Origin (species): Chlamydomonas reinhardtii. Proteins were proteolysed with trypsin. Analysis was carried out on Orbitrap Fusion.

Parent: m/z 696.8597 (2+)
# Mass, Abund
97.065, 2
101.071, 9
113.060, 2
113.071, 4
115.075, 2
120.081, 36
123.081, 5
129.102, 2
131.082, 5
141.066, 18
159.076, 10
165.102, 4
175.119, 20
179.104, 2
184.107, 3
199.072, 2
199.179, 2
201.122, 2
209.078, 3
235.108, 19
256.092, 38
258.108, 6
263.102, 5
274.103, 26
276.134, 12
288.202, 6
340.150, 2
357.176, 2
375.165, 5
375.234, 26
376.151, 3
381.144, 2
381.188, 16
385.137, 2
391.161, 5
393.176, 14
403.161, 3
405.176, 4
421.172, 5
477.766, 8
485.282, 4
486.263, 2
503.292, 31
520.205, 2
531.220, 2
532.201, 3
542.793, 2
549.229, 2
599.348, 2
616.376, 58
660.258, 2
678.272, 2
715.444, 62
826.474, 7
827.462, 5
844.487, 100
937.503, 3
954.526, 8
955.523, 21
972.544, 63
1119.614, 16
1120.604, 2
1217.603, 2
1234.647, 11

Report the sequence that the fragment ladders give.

Precursor neutral mass is 1391.705 Da (m/z 696.8597, charge state 2+).

Beginning at water plus a proton (19.018), read the y ions from the C-terminus:
y1 175.119: +156.101 = R
y2 288.202: +113.083 = L/I
y3 375.234: +87.032 = S
y4 503.292: +128.058 = Q
y5 616.376: +113.084 = L/I
y6 715.444: +99.068 = V
y7 844.487: +129.043 = E
y8 972.544: +128.057 = Q
y9 1119.614: +147.070 = F
y10 1234.647: +115.033 = D
The gap from the last y ion to the whole peptide (MH+) is 158.07, which corresponds to perhaps A + S, or G + T (order unknown)

From the N-terminus, the b series, with one proton (1.007) as its origin:
b2 159.076: +158.069 = perhaps A + S, or G + T (order unknown)
b3 274.103: +115.027 = D
b4 421.172: +147.069 = F
b5 549.229: +128.057 = Q
b6 678.272: +129.043 = E

Result: [158.069 Da]DFQEVLQSLR, incomplete where a mass is shown. L is written for L/I.

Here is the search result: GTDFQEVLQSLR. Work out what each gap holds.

The gap of 158.069 is GT, calculated 158.069.
The whole peptide comes to 1391.704 Da, against 1391.705 measured.

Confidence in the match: very strong, 99%
What each peak is: 101.071 = imm. Q, 120.081 = imm. F, 131.082 = a2, 141.066 = b2-H2O, 159.076 = b2, 175.119 = y1, 201.122 = int. SL, 235.108 = int. DF-CO, 256.092 = b3-H2O, 258.108 = int. QE, 263.102 = int. DF, 274.103 = b3, 276.134 = int. FQ, 288.202 = y2, 357.176 = int. QEV, 375.234 = y3, 391.161 = int. DFQ, 393.176 = a4, 403.161 = b4-H2O, 405.176 = int. FQE, 421.172 = b4, 477.766 = y8-H2O^2, 485.282 = y4-H2O, 486.263 = y4-NH3, 503.292 = y4, 520.205 = int. DFQE, 531.220 = b5-H2O, 532.201 = b5-NH3, 549.229 = b5, 599.348 = y5-NH3, 616.376 = y5, 660.258 = b6-H2O, 678.272 = b6, 715.444 = y6, 826.474 = y7-H2O, 827.462 = y7-NH3, 844.487 = y7, 955.523 = y8-NH3, 972.544 = y8, 1119.614 = y9, 1217.603 = y10-NH3, 1234.647 = y10